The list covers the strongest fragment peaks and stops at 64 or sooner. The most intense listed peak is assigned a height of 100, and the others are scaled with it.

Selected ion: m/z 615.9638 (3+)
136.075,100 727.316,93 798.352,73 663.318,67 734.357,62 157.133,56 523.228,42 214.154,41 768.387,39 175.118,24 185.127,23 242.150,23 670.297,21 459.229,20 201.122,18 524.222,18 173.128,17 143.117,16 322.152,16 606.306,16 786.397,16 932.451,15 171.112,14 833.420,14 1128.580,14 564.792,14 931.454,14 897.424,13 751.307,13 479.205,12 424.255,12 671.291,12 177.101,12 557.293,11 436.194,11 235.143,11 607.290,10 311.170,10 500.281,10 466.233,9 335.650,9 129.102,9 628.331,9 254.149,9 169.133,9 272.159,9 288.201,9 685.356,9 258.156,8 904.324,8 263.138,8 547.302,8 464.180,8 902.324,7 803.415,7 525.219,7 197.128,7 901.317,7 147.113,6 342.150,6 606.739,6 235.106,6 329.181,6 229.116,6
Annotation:
175.12 → y1
322.15 → y2
436.19 → y3
523.23 → y4
670.30 → y5
335.65 → y5^2
727.32 → y6
798.35 → y7
897.42 → y8
242.15 → b2
329.18 → b3
557.29 → b5
628.33 → b6
685.36 → b7
786.40 → b8
258.16 → y2-CH4SO
459.23 → y4-CH4SO
663.32 → y6-CH4SO
734.36 → y7-CH4SO
833.42 → y8-CH4SO
311.17 → b3-H2O
424.26 → b4-H2O
768.39 → b8-H2O
931.45 → b9-H2O
214.15 → a2
143.12 → int VA-CO
171.11 → int VA
173.13 → int LS-CO
201.12 → int LS
229.12 → int ID
235.11 → int FS
235.14 → int YV-CO
263.14 → int YV
136.08 → Imm-Y
932.45 → b9-H2O+i
Suggested sequence: (cam)-ALSIDAGTYVAGFSNM(ox)R (65%) or other (35%)

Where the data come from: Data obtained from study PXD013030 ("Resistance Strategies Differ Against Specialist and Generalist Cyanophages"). The proteins underwent trypsin digestion. The mass spectrometer used was Q Exactive, with HCD as the fragmentation method.